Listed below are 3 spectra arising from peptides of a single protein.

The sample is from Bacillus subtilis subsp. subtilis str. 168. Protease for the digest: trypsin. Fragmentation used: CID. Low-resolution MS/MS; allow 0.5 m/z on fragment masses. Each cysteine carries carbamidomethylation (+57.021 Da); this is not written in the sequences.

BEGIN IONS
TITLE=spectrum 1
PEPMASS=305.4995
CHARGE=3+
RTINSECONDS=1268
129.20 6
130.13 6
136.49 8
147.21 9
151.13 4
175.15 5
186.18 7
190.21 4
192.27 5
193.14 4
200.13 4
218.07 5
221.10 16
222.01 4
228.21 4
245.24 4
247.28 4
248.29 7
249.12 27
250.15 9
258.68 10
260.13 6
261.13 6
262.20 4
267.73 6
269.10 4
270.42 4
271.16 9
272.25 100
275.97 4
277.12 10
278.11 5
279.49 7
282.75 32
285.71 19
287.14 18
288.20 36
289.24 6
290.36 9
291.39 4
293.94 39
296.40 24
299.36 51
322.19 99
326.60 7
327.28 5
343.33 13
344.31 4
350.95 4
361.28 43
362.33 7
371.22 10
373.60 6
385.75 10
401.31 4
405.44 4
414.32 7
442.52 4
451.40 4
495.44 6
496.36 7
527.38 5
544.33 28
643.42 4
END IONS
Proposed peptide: THSFAVPR (fairly confident, 85%)
Assignments:
m/z 175.15: y1
m/z 272.25: y2
m/z 371.22: y3
m/z 544.33: b5
m/z 643.42: b6
m/z 322.19: b6(2+)
m/z 221.10: b2-18

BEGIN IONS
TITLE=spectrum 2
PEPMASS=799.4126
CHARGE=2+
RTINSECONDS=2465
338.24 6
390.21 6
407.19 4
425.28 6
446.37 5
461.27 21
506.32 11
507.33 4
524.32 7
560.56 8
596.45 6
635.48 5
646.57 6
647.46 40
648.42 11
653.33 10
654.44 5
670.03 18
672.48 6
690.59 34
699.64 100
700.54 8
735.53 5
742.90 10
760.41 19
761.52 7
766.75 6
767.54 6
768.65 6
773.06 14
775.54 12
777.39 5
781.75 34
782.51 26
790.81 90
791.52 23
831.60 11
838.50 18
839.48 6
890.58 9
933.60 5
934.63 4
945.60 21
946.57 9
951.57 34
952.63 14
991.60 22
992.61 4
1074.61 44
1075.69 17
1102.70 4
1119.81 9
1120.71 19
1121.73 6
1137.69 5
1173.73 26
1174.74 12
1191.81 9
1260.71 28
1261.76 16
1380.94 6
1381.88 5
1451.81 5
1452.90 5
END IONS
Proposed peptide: LSHSVENAISVNEAK (confident, 99%)
Assignments:
m/z 461.27: y4
m/z 647.46: y6
m/z 760.41: y7
m/z 831.60: y8
m/z 945.60: y9
m/z 1074.61: y10
m/z 1173.73: y11
m/z 1260.71: y12
m/z 699.64: y13(2+)
m/z 742.90: y14(2+)
m/z 338.24: b3
m/z 425.28: b4
m/z 524.32: b5
m/z 653.33: b6
m/z 838.50: b8
m/z 951.57: b9
m/z 1137.69: b11
m/z 1451.81: b14
m/z 690.59: y13-18(2+)
m/z 407.19: b4-18
m/z 506.32: b5-18
m/z 635.48: b6-18
m/z 933.60: b9-18
m/z 1120.71: b11-17
m/z 790.81: parent-18(2+)
m/z 648.42: y6 isotope
m/z 654.44: b6 isotope
m/z 761.52: y7 isotope
m/z 839.48: b8 isotope
m/z 946.57: y9 isotope
m/z 952.63: b9 isotope
m/z 1075.69: y10 isotope
m/z 1121.73: b11-17 isotope
m/z 1174.74: y11 isotope
m/z 1261.76: y12 isotope
m/z 1452.90: b14 isotope

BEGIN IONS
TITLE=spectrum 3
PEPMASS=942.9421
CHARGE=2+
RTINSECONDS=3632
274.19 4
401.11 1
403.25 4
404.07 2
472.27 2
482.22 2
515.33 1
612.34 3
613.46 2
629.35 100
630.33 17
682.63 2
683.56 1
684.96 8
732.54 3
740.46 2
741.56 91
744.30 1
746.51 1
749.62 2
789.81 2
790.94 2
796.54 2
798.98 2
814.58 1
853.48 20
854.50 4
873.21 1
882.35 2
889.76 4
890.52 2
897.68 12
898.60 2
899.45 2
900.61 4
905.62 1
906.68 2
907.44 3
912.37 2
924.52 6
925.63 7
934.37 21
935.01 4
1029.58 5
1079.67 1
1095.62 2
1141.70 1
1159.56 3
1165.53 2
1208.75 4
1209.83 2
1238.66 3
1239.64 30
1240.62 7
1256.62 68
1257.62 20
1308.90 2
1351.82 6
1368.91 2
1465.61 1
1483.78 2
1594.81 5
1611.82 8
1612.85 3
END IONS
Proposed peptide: CGADIPIEERDPEEVR (confident, 99%)
Assignments:
m/z 274.19: y2
m/z 403.25: y3
m/z 629.35: y5
m/z 900.61: y7
m/z 1029.58: y8
m/z 684.96: y11(2+)
m/z 741.56: y12(2+)
m/z 1256.62: b11
m/z 1611.82: b14
m/z 612.34: y5-17
m/z 1351.82: y11-17
m/z 732.54: y12-18(2+)
m/z 1238.66: b11-18
m/z 1239.64: b11-17
m/z 1594.81: b14-17
m/z 630.33: y5 isotope
m/z 1240.62: b11-17 isotope
m/z 1257.62: b11 isotope
m/z 1612.85: b14 isotope

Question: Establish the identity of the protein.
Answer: Methylthioribose-1-phosphate isomerase (mtnA, O31662).

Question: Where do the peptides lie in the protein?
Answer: THSFAVPR (2-9), LSHSVENAISVNEAK (107-121), CGADIPIEERDPEEVR (283-298).

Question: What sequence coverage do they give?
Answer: Coverage = 39/353 residues = 11%.